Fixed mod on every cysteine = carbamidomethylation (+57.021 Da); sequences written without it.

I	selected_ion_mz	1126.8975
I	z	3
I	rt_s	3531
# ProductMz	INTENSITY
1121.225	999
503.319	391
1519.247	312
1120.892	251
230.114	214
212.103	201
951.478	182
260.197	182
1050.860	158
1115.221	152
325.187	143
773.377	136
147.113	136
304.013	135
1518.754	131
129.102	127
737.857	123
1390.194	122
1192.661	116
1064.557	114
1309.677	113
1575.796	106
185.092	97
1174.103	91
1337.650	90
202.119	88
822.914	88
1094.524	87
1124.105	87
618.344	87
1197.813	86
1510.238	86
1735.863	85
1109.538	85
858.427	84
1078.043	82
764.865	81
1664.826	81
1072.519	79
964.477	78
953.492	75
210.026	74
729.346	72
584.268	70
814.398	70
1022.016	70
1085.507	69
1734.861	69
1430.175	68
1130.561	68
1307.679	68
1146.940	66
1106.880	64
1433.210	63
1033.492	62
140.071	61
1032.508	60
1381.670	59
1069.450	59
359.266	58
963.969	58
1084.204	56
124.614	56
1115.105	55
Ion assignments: -
Peptide call: not identified
Neutral mass: 3377.671 Da

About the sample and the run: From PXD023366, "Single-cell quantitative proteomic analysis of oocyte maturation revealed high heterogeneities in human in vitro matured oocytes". Species: Homo sapiens. Experimental condition: material: oocyte (single cell); time: metaphase II; treatment: in vivo maturation. Digestion of the proteins employed trypsin. The measurements used Q Exactive HF as the mass spectrometer and HCD for fragmentation.